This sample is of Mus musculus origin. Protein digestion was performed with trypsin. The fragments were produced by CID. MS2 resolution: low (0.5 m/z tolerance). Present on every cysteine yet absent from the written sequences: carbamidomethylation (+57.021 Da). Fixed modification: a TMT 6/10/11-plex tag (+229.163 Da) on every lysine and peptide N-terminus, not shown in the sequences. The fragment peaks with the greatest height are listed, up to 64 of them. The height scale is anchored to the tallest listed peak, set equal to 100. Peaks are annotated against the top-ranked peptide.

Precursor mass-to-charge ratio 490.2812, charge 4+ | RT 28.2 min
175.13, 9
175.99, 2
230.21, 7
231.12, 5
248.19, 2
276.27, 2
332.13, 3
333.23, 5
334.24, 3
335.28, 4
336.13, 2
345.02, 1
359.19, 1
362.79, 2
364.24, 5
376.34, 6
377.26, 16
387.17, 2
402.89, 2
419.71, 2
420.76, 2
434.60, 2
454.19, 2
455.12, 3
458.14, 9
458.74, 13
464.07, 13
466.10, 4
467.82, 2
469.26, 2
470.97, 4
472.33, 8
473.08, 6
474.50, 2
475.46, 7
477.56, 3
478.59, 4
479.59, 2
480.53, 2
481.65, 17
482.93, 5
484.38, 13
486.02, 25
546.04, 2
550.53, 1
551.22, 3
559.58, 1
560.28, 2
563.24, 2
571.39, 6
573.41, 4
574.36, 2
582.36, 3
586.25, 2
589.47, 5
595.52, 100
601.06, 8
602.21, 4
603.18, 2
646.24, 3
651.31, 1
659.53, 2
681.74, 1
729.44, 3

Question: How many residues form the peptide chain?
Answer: The peptide has 14 residues.

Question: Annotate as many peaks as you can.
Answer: y1 at 175.13, y3 at 387.17, y4 at 484.38, y6(2+) at 377.26, y9(2+) at 582.36, b13(3+) at 595.52, precursor-H2O(4+) at 486.02

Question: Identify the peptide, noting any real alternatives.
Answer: RPIAQWHSLRPPDR, confident

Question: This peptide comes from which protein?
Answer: Synaptotagmin-5 (Syt5, Q9R0N5), residues 366 to 379.